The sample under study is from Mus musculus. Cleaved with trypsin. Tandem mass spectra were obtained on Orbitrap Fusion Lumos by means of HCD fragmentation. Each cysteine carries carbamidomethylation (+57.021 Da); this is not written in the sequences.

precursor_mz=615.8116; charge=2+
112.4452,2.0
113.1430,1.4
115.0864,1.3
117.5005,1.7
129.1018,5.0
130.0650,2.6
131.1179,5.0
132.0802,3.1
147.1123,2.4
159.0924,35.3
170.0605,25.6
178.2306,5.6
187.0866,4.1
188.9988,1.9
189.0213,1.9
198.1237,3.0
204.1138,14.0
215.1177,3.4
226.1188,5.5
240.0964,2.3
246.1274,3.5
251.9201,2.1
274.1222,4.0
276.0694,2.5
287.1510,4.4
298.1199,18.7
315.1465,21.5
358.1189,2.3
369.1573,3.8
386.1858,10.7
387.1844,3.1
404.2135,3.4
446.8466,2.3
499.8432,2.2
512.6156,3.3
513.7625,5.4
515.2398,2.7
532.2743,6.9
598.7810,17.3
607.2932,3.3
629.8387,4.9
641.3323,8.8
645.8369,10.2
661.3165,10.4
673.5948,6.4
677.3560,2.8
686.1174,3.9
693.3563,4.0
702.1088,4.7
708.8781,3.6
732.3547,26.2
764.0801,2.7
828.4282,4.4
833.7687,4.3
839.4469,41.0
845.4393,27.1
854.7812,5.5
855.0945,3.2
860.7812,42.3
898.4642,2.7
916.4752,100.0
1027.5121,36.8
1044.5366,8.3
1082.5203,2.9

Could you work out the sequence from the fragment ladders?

Charge 2+ and m/z 615.8116 put the neutral mass of the precursor at 1229.609 Da.

y series, read from the C-terminus, starting from water plus a proton (19.018):
y1 147.1123: +128.0945 = K
y3 404.2135: +257.1012 = perhaps A + W, or C(+57.02) + P, or E + Q (order unknown)
y4 532.2743: +128.0608 = Q
y5 661.3165: +129.0422 = E
y6 732.3547: +71.0382 = A
y7 845.4393: +113.0846 = L/I
y8 916.4752: +71.0359 = A
y9 1044.5366: +128.0614 = Q
What remains between the final y ion and the whole peptide (MH+)? 186.08 = W

Reading from the N-terminal end, the b series starts at a proton (1.007):
b2 315.1465: +314.1392 = perhaps Q + W (order unknown)
b3 386.1858: +71.0393 = A

That gives WQALAEQ[257.1012 Da]K; these steps do not settle the rest. Mass does not tell L from I, so L stands for either.

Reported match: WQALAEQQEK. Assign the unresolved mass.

257.1012 Da is QE, whose residues add up to 257.101.
Peptide mass: 1229.604 Da (calculated).

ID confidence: 0.99
What each peak is: y1-18 129.10, y1 147.11, imm W 159.09, a2 287.15, b2-17 298.12, b2 315.15, b3-17 369.16, b3 386.19, y3-17 387.18, y3 404.21, y9-18^2 513.76, y4 532.27, parent-17^2 607.29, y5 661.32, y6 732.35, y7 845.44, y8-18 898.46, y8 916.48, y9-17 1027.51, y9 1044.54